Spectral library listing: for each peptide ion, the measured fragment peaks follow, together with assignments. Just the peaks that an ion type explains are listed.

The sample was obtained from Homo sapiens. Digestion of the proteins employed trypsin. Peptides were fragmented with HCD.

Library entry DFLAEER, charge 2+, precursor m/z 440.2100
	120.081(15) <Imm-F>
	157.135(3) <int LA-CO>
	158.093(2) <y1-NH3>
	175.120(11) <y1>
	185.129(2) <int LA>
	233.166(6) <int FL-CO>
	235.109(100) <a2>
	245.093(3) <b2-H2O>
	261.161(2) <int FL>
	263.104(39) <b2>
	287.135(2) <y2-NH3>
	304.163(27) <y2>
	358.178(1) <b3-H2O>
	376.188(6) <b3>
	415.196(2) <y3-H2O>
	433.206(16) <y3>
	487.217(2) <y4-NH3>
	504.243(68) <y4>
	600.305(2) <y5-NH3>
	617.328(72) <y5>
Confidence: fairly confident, 90%

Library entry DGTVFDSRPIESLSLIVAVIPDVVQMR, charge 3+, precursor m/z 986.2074
	171.114(2) <int VA>
	213.089(8) <int PD>
	256.095(2) <b3-H2O>
	274.104(3) <b3>
	312.158(3) <int PDV>
	355.163(8) <b4-H2O>
	373.173(6) <b4>
	422.724(3) <y7++>
	502.233(2) <b5-H2O>
	632.355(16) <y5>
	643.807(7) <b12-H2O++>
	652.813(2) <b12++>
	700.349(9) <b13-H2O++>
	709.354(5) <b13++>
	743.867(43) <b14-H2O++>
	747.394(2) <y6>
	752.872(16) <b14++>
	800.409(39) <b15-H2O++>
	809.414(7) <b15++>
	844.439(100) <y7>
	856.955(8) <b16-H2O++>
	865.955(16) <b16++>
	866.459(20) <b16++ isotope>
	878.406(8) <b8>
	915.484(8) <b17++>
	951.014(3) <b18++>
	957.525(39) <y8>
	1056.593(43) <y9>
	1088.546(2) <b10>
	1127.634(38) <y10>
	1217.600(6) <b11>
	1226.701(28) <y11>
	1339.793(8) <y12>
	1486.731(10) <b14-H2O>
	1504.732(2) <b14>
	1617.814(7) <b15>
Confidence: confident, 99%